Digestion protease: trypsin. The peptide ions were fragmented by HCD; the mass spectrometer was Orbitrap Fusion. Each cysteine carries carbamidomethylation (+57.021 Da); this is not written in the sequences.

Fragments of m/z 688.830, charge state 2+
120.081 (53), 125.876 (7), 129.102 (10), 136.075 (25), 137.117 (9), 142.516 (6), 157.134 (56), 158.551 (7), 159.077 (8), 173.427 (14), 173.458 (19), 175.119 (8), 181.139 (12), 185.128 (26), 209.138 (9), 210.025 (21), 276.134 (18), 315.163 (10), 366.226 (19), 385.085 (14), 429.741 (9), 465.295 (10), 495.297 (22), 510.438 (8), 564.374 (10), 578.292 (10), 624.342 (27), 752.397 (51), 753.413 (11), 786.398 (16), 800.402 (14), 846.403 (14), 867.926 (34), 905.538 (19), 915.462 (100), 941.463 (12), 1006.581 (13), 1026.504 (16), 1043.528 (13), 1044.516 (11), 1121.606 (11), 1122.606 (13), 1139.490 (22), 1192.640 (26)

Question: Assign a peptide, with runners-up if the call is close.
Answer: ADFQYQESNLR(+6)
Confidence: 99%

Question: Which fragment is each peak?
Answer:
y1 +R(+6): 181.139
y4 +SNL: 495.297
y5 +E: 624.342
y6 +Q: 752.397
y7 +Y: 915.462
y8 +Q: 1043.528
y8-NH3: 1026.504
a2: 159.077
imm. F: 120.081
imm. Y: 136.075

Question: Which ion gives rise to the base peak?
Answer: The m/z 915.462 peak is y7, meaning the last 7 residues (YQESNLR), charge 1+.

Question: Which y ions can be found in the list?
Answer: y1, y4, y5, y6, y7 and y8.